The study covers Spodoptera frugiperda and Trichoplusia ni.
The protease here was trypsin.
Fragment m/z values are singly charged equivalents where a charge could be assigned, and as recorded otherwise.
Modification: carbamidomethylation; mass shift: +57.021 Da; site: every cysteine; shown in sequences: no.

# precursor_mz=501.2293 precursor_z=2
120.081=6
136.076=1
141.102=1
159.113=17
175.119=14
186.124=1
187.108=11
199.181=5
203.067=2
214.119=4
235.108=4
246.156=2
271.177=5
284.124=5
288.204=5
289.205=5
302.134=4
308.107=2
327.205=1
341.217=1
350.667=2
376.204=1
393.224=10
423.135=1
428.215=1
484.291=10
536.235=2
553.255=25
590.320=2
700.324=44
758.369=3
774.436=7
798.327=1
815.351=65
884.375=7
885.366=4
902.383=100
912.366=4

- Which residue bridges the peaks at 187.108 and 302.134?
  The gap equals 115.026 and corresponds to aspartate (D), which has a residue mass of 115.027.

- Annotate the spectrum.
  175.119 y1, 246.156 y2, 393.224 y3, 553.255 y4, 700.324 y5, 350.667 y5++, 815.351 y6, 902.383 y7, 187.108 b2, 302.134 b3, 798.327 y6-NH3, 884.375 y7-H2O, 284.124 b3-H2O, 159.113 a2, 203.067 SD internal, 308.107 FC internal, 423.135 DFC internal, 120.081 imm F

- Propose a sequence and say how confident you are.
  1) VSDFCFAR (confident, 99%)

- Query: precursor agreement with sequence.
  The theoretical m/z is 501.2291, which gives an error of +0.4 ppm.

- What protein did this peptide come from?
  Programmed cell death 6-interacting protein (LOC118270106, A0A9R0D651, Spodoptera frugiperda), residues 688 to 695; number of other genes with the same peptide: 2.